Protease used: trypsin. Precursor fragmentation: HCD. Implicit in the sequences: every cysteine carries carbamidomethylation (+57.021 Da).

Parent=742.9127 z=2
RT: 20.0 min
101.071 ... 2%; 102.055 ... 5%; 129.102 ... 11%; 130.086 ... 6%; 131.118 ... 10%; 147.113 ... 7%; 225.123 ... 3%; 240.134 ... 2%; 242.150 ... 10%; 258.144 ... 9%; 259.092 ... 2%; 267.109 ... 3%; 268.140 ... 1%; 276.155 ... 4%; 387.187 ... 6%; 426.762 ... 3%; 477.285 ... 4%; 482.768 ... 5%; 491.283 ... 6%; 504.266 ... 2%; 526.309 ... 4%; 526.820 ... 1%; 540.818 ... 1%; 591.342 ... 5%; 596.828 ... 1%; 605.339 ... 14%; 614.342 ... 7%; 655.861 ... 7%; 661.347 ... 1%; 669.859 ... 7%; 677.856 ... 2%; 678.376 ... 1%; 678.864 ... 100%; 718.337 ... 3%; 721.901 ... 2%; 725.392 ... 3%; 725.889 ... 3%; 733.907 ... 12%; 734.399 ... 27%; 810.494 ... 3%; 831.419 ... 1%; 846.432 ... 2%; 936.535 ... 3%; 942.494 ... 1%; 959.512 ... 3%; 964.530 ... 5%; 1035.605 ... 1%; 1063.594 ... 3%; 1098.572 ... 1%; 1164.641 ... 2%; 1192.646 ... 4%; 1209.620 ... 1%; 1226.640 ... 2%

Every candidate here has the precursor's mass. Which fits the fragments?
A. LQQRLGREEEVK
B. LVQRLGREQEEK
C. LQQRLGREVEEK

Option C: LQQRLGREVEEK.

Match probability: 0.99
Annotation: 147.11 y1, 276.16 y2, 504.27 y4, 846.43 y7, 959.51 y8, 242.15 b2, 526.31 b4, 426.76 b7^2+, 491.28 b8^2+, 540.82 b9^2+, 605.34 b10^2+, 669.86 b11^2+, 129.10 y1-18, 130.09 y1-17, 258.14 y2-18, 387.19 y3-18, 942.49 y8-17, 1226.64 y10-17, 677.86 y11-17^2+, 225.12 b2-17, 964.53 b8-17, 482.77 b8-17^2+, 1063.59 b9-17, 1192.65 b10-17, 596.83 b10-17^2+, 661.35 b11-17^2+, 733.91 parent-18^2+, 734.40 parent-17^2+, 259.09 int(EE), 101.07 immonium Q, 102.06 immonium E